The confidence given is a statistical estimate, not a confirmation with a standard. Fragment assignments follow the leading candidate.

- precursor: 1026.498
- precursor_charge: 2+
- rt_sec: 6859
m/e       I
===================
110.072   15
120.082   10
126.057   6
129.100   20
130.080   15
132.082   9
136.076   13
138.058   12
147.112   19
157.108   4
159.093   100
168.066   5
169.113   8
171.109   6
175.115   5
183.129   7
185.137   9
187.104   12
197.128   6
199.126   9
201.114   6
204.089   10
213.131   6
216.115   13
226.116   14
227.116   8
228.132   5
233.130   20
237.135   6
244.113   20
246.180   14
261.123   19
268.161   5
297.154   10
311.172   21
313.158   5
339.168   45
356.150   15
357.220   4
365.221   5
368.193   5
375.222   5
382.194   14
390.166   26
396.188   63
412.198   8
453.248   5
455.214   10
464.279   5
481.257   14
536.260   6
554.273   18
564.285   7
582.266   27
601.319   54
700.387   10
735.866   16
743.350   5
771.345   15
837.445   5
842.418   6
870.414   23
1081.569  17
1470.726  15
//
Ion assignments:
159.093	immonium W
396.188	b4
601.319	y5
339.168	b3
582.266	b5
390.166	PYE internal
311.172	a3
233.130	PY-CO internal
261.123	PY internal
147.112	y1
554.273	a5
1081.569	y9
735.866	y12(2+)
110.072	immonium H
1470.726	y12
771.345	PYEPFH internal
481.257	PFHV internal
246.180	y2
136.076	immonium Y
455.214	VPEE internal
700.387	y6
120.082	immonium F
237.135	HV internal
197.128	VP internal
375.222	y3
837.445	y7
228.132	NL internal
368.193	a4
Top candidate: (-17.03)-QNLGWPYEPFHVPEEVK - high
Modifications: cyclisation to pyroglutamate on the N-terminus; Formula: C98H134N22O27; Monoisotopic mass: 2050.9789 Da; Backbone bonds with an ion: 10 of 16

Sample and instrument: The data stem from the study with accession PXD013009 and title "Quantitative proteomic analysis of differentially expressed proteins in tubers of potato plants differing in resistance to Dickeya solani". The sample derives from Solanum tuberosum. Sample conditions: material: tuber tissue. Digestion enzyme: trypsin. Spectra were acquired on Q Exactive.